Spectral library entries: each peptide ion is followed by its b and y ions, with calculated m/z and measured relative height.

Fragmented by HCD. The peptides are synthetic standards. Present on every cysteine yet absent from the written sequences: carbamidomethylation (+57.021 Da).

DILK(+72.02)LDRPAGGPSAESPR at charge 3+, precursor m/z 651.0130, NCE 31
```
136.589;1 y2 2+
175.119;8 y1
229.118;47 b2
272.172;7 y2
342.202;14 b3
359.204;14 y3
372.188;13 y7 2+
400.698;1 y8 2+
463.769;1 b7 2+
464.728;1 y10 2+
488.246;6 y4
513.254;6 y11 2+
542.318;10 b4
559.283;7 y5
591.305;22 y12 2+
604.835;1 b11 2+
646.315;8 y6
648.818;35 y13 2+
705.360;100 y14 2+
743.368;5 y7
770.429;1 b6
796.918;2 b15 2+
800.390;4 y8
805.418;68 y15 2+
857.411;4 y9
861.960;54 y16 2+
926.531;4 b7
928.448;4 y10
1025.501;11 y11
1094.620;1 b9
1151.642;1 b10
1208.663;3 b11
1463.785;1 b14
```

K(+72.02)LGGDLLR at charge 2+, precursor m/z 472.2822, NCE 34
```
175.119;15 y1
288.203;2 y2
314.207;4 b2
371.229;3 b3
372.224;1 y7 2+
401.287;18 y3
428.250;3 b4
516.314;2 y4
543.277;1 b5
573.336;5 y5
630.357;100 y6
743.441;37 y7
```

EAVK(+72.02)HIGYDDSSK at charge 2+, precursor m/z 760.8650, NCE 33
```
147.113;22 y1
201.087;32 b2
234.145;21 y2
300.155;8 b3
321.177;34 y3
436.204;25 y4
500.271;11 b4
511.233;21 y9 2+
551.231;13 y5
611.291;26 y10 2+
637.330;33 b5
660.825;13 y11 2+
696.344;6 y12 2+
714.294;12 y6
750.414;19 b6
771.316;100 y7
807.436;4 b7
884.400;67 y8
970.499;3 b8
1021.458;91 y9
1085.526;6 b9
1200.553;7 b10
1221.575;27 y10
1287.585;3 b11
1320.643;7 y11
1374.617;3 b12
```

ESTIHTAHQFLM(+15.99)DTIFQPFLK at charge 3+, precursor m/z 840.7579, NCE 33
```
147.113;32 y1
217.082;9 b2
260.197;29 y2
318.130;10 b3
407.265;7 y3
439.212;7 b8 2+
503.241;42 b9 2+
504.318;100 y4
568.273;23 b5
576.775;18 b10 2+
633.317;9 b11 2+
669.320;11 b6
740.357;10 b7
764.348;7 b13 2+
779.445;30 y6
814.872;18 b14 2+
877.416;24 b8
892.529;20 y7
944.949;8 b16 2+
993.577;23 y8
1108.604;19 y9
1152.543;13 b10
1255.639;9 y10
1265.627;7 b11
```

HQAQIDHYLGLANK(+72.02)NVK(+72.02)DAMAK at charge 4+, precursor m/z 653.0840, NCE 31
```
147.113;45 y1
218.150;34 y2
266.125;31 b2
268.131;3 y5 2+
349.190;8 y3
368.189;3 y6 2+
415.699;34 b7 2+
417.723;1 y7 2+
420.228;20 y4
474.745;4 y8 2+
497.230;66 b8 2+
535.254;30 y5
553.773;21 b9 2+
554.618;50 b14 3+
574.803;8 y9 2+
578.305;13 b5
582.283;84 b10 2+
625.655;4 b16 3+
638.825;51 b11 2+
667.343;5 y11 2+
674.344;48 b12 2+
693.331;24 b6
731.365;53 b13 2+
735.371;100 y6
752.395;3 y13 2+
754.382;8 b19 3+
830.390;8 b7
831.423;34 b14 2+
834.439;38 y7
888.445;2 b15 2+
890.469;7 y15 2+
937.979;7 b16 2+
948.482;32 y8
993.454;13 b8
1106.538;3 b9
1148.598;4 y9
1163.559;4 b10
1196.589;1 b20 2+
1276.643;3 b11
1347.680;8 b12
```

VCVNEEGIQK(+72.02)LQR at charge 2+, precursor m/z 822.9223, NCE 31
```
175.119;100 y1
303.178;17 y2
416.262;5 y3
616.378;11 y4
693.373;1 y11 2+
744.436;34 y5
788.324;3 b7
857.520;8 y6
901.408;1 b8
914.542;28 y7
1043.584;19 y8
1172.627;9 y9
1286.670;10 y10
```

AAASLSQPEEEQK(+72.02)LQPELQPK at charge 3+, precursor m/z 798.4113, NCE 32
```
143.081;31 b2
147.113;90 y1
214.119;25 b3
244.166;98 y2
301.151;22 b4
356.205;31 y6 2+
372.224;14 y3
414.235;18 b5
485.308;28 y4
576.835;12 y9 2+
614.351;16 y5
629.325;33 b7
711.404;100 y6
839.462;7 y7
855.421;5 b9
882.954;3 y14 2+
952.546;28 y8
1090.558;2 y18 2+
1113.506;3 b11
1152.662;4 y9
1241.564;14 b12
1280.721;7 y10
1764.901;14 y14
```

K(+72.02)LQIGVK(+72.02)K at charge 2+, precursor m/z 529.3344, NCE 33
```
147.113;29 y1
314.207;63 b2
347.229;91 y2
372.734;1 y6 2+
442.266;61 b3
446.297;14 y3
503.319;100 y4
555.350;7 b4
612.372;4 b5
616.403;76 y5
711.440;7 b6
744.461;96 y6
857.545;53 y7
```

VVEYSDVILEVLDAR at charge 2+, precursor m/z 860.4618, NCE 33
```
175.119;100 y1
199.144;77 b2
246.156;93 y2
328.187;30 b3
573.336;35 y5
702.378;24 y6
815.462;40 y7
928.546;68 y8
1027.615;25 y9
1229.674;43 y11
```

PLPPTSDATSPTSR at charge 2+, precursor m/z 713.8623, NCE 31
```
175.119;26 y1
211.144;5 b2
262.151;5 y2
308.197;1 b3
363.199;5 y3
460.251;2 y4
461.217;1 y9 2+
560.267;7 y11 2+
608.794;100 y12 2+
648.331;6 y6
719.368;5 y7
834.395;3 y8
880.441;1 b9
1022.475;9 y10
1119.528;8 y11
1216.580;7 y12
```

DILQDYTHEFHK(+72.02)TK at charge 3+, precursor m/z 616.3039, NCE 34
```
147.113;37 y1
229.118;100 b2
248.160;40 y2
342.202;10 b3
448.277;45 y3
499.756;34 y7 2+
550.280;16 y8 2+
585.336;38 y4
631.812;29 y9 2+
689.325;72 y10 2+
732.404;39 y5
753.355;41 y11 2+
809.897;85 y12 2+
861.446;47 y6
998.505;54 y7
1099.553;30 y8
1262.616;14 y9
1377.643;26 y10
```